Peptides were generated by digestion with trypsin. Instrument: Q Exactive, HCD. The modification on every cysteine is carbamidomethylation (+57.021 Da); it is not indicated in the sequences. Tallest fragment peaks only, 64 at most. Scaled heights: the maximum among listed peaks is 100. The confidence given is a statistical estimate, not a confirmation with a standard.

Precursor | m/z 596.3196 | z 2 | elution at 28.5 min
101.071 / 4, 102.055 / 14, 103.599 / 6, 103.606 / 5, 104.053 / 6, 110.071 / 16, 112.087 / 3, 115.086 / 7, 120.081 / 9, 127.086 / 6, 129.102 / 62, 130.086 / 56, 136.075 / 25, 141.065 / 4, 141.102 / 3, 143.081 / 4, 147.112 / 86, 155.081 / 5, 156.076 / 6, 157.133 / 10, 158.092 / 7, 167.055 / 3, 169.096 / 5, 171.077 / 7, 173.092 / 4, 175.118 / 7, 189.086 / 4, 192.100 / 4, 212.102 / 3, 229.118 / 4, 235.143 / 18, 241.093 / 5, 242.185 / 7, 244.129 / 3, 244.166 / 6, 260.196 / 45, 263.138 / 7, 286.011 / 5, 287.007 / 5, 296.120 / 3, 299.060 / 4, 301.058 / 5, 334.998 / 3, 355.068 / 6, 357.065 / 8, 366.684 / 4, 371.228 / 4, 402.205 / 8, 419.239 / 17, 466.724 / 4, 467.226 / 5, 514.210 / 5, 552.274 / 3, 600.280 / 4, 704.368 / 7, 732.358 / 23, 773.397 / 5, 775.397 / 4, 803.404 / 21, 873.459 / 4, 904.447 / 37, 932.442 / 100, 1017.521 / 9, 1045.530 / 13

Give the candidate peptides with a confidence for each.
YVRPSEAEIK, 0.99

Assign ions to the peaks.
imm(E) at 102.055 | imm(R-NH3) at 112.087 | y1-H2O at 129.102 | y1-NH3 at 130.086 | imm(Y) at 136.075 | y1 at 147.112 | a2 at 235.143 | y2-H2O at 242.185 | y2 at 260.196 | b2 at 263.138 | b6^2 at 366.684 | y3-H2O at 371.228 | b7^2 at 402.205 | b3 at 419.239 | b8^2 at 466.724 | int PSEAE at 514.210 | a6 at 704.368 | b6 at 732.358 | y7 at 773.397 | b7 at 803.404 | a8 at 904.447 | b8 at 932.442 | b9 at 1045.530